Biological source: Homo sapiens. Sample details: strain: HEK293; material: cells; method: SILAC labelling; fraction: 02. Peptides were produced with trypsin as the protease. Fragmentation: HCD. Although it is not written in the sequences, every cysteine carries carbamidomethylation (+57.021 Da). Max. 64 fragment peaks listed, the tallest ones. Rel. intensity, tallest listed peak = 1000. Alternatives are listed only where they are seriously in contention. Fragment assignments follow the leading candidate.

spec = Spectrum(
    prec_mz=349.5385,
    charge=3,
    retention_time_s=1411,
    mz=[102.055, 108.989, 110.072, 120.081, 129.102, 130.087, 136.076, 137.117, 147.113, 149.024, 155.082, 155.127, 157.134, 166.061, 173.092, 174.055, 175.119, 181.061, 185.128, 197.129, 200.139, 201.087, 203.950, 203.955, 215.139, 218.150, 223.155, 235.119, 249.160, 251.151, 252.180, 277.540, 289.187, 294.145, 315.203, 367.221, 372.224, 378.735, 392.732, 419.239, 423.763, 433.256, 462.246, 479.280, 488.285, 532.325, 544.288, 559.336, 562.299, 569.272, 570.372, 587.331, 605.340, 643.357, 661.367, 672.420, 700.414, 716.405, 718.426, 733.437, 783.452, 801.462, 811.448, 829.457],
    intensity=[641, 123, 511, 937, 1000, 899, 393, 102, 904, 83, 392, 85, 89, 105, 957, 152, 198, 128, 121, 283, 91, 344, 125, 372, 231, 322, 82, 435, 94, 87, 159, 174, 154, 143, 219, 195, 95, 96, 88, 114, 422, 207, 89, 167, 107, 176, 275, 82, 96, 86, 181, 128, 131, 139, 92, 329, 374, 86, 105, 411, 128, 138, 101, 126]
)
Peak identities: 129.102 is y1-H2O, 173.092 is a2, 147.113 is y1, 130.087 is y1-NH3, 102.055 is E immonium, 423.763 is y7 2+, 733.437 is y6, 136.076 is Y immonium, 201.087 is b2, 218.150 is y2, 315.203 is y3, 433.256 is internal-LYR, 367.221 is y6 2+, 570.372 is y5, 532.325 is internal-LYRV, 479.280 is y8-H2O 2+, 801.462 is a7, 829.457 is b7, 419.239 is internal-YRV, 488.285 is y8 2+, 811.448 is b7-H2O, 562.299 is internal-ELYR, 200.139 is y2-H2O, 716.405 is y6-NH3
Best candidate: AELYRVPAK - 0.99
Modifications: none
Precursor error: +1.6 ppm
Share of listed intensity explained: 52%
Backbone bonds with an ion: 7 of 8
Protein: Tetratricopeptide repeat protein 4 (TTC4, O95801)
Position in protein: 335-343
Organism: Homo sapiens
Measured neutral mass: 1045.594 Da
Order taken from the database: R5-V6